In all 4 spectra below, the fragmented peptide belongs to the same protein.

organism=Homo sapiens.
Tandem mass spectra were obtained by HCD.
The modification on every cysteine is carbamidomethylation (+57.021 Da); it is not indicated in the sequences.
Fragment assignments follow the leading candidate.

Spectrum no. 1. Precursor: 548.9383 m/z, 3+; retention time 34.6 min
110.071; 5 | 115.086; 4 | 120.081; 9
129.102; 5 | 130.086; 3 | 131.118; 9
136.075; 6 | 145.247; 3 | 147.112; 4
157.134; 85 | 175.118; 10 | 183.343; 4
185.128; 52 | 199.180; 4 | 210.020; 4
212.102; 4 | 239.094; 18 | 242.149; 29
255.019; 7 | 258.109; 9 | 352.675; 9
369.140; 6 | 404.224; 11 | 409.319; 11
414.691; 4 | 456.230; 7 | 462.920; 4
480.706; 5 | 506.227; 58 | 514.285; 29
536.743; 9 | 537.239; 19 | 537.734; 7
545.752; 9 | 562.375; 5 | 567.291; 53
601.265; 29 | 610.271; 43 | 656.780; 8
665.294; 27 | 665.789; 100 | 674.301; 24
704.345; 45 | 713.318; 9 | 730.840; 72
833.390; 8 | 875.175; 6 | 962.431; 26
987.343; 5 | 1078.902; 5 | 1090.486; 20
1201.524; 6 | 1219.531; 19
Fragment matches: 175.118 (y_1+ +R) | 404.224 (y_3+ +QT) | 567.291 (y_4+ +Y) | 704.345 (y_5+ +H) | 352.675 (y_5++) | 833.390 (y_6+ +E) | 962.431 (y_7+ +E) | 1090.486 (y_8+ +Q) | 545.752 (y_8++) | 1219.531 (y_9+ +E) | 610.271 (y_9++) | 674.301 (y_10++ +Q) | 730.840 (y_11++ +L) | 185.128 (b_2+ +AL) | 536.743 (y_8-H2O++) | 537.239 (y_8-NH3++) | 1201.524 (y_9-H2O+) | 601.265 (y_9-H2O++) | 665.294 (y_10-H2O++) | 665.789 (y_10-NH3++) | 157.134 (a_2+) | 242.149 (int(LQ)) | 258.109 (int(QE)) | 110.071 (immonium H) | 136.075 (immonium Y)
ID: ALLQEQEEHYQTR (prob. 99%)

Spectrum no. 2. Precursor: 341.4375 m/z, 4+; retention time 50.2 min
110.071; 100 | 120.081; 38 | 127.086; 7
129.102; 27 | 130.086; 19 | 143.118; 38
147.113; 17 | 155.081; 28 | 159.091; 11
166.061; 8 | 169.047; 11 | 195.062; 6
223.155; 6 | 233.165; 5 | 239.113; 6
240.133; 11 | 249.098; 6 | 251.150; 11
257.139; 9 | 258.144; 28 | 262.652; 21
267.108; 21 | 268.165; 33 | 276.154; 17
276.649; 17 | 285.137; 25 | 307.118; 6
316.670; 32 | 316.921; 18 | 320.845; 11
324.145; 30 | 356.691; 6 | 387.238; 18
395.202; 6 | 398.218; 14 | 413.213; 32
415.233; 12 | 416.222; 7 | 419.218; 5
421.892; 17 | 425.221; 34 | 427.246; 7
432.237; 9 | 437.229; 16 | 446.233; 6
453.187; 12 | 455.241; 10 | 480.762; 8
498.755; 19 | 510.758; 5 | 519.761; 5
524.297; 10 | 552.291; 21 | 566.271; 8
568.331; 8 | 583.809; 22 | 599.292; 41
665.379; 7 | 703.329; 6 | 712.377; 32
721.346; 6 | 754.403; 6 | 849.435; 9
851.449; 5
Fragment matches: 147.113 (y_1+ +K) | 276.154 (y_2+ +E) | 413.213 (y_3+ +H) | 599.292 (y_4+ +W) | 712.377 (y_5+ +L) | 356.691 (y_5++) | 849.435 (y_6+ +H) | 425.221 (y_6++) | 498.755 (y_7++ +F) | 583.809 (y_9++ +GL) | 421.892 (y_10+++ +P) | 316.670 (y_10++++) | 129.102 (y_1-H2O+) | 130.086 (y_1-NH3+) | 258.144 (y_2-H2O+) | 395.202 (y_3-H2O+) | 127.086 (int(PG-CO)) | 155.081 (int(PG)) | 223.155 (int(HL-CO)) | 239.113 (int(HE-CO)) | 249.098 (int(HE-H2O)) | 251.150 (int(HL)) | 257.139 (int(FH-CO)) | 267.108 (int(HE)) | 268.165 (int(PGL)) | 285.137 (int(FH)) | 324.145 (int(WH)) | 398.218 (int(LFH)) | 415.233 (int(PGLF)) | 437.229 (int(HLW)) | 453.187 (int(WHE)) | 455.241 (int(GLFH)) | 552.291 (int(PGLFH)) | 566.271 (int(LWHE)) | 665.379 (int(PGLFHL)) | 110.071 (immonium H) | 120.081 (immonium F) | 159.091 (immonium W) | 316.921 (y_10++++ 13C)
ID: VPGLFHLWHEK (prob. 99%)

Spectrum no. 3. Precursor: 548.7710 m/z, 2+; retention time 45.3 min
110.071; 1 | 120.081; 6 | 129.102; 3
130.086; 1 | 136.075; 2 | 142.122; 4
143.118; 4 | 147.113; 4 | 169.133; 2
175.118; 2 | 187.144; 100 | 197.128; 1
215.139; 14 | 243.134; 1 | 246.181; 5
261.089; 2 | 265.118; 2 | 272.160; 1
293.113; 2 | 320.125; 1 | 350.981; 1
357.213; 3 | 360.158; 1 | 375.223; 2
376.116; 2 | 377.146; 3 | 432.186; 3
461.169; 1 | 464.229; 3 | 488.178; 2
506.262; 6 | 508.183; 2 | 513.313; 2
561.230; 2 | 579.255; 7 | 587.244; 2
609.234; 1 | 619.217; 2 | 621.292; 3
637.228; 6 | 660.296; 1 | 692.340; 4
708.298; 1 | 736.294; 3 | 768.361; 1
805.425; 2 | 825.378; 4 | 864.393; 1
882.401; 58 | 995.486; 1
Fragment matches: 147.113 (y_1+ +K) | 246.181 (y_2+ +V) | 375.223 (y_3+ +E) | 506.262 (y_4+ +M) | 621.292 (y_5+ +D) | 768.361 (y_6+ +F) | 825.378 (y_7+ +G) | 882.401 (y_8+ +G) | 995.486 (y_9+ +I) | 215.139 (b_2+ +TI) | 272.160 (b_3+ +G) | 129.102 (y_1-H2O+) | 130.086 (y_1-NH3+) | 357.213 (y_3-H2O+) | 864.393 (y_8-H2O+) | 197.128 (b_2-H2O+) | 187.144 (a_2+) | 261.089 (int(ME)) | 320.125 (int(GFD)) | 360.158 (int(MEV)) | 376.116 (int(DME)) | 377.146 (int(GGFD)) | 120.081 (immonium F)
ID: TIGGFDMEVK (prob. 99%)

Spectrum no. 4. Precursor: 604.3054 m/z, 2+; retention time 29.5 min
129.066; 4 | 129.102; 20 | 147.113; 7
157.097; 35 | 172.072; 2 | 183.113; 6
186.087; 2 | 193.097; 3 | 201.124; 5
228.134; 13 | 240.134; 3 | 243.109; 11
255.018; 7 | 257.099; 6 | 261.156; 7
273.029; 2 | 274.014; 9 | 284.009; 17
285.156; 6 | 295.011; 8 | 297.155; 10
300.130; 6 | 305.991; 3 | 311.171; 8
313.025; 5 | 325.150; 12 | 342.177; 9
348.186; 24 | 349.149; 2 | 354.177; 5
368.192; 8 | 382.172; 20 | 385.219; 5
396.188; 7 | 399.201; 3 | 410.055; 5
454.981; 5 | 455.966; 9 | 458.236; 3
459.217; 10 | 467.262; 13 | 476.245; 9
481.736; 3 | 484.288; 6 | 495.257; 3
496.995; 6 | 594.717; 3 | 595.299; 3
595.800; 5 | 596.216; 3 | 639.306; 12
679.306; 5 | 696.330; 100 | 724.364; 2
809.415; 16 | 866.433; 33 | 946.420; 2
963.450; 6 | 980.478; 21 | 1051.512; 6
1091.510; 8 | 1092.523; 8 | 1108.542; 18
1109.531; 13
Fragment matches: 147.113 (y_1+ +K) | 261.156 (y_2+ +N) | 348.186 (y_3+ +S) | 476.245 (y_4+ +Q) | 639.306 (y_5+ +Y) | 696.330 (y_6+ +G) | 809.415 (y_7+ +I) | 866.433 (y_8+ +G) | 980.478 (y_9+ +N) | 1051.512 (y_10+ +A) | 1108.542 (y_11+ +G) | 157.097 (b_2+ +VG) | 228.134 (b_3+ +A) | 342.177 (b_4+ +N) | 399.201 (b_5+ +G) | 458.236 (y_4-H2O+) | 459.217 (y_4-NH3+) | 679.306 (y_6-NH3+) | 963.450 (y_9-NH3+) | 481.736 (y_9-H2O++) | 1091.510 (y_11-NH3+) | 325.150 (b_4-NH3+) | 382.172 (b_5-NH3+) | 495.257 (b_6-NH3+) | 129.102 (a_2+) | 595.299 (precursor-H2O++) | 595.800 (precursor-NH3++) | 129.066 (int(GA)) | 172.072 (int(NG)) | 186.087 (int(AN)) | 243.109 (int(GAN)) | 285.156 (int(NGI)) | 300.130 (int(GANG)) | 349.149 (int(GYQ)) | 1092.523 (y_11-NH3+ 13C)
ID: VGANGIGYQSNK (prob. 99%)

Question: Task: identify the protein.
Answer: Chondroitin sulfate N-acetylgalactosaminyltransferase 2 (CSGALNACT2, Q8N6G5).

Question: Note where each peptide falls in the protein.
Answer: ALLQEQEEHYQTR (59-71), VGANGIGYQSNK (102-113), TIGGFDMEVK (444-453), VPGLFHLWHEK (478-488).

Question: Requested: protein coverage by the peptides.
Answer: 8% of the protein: 46 of 542 residues.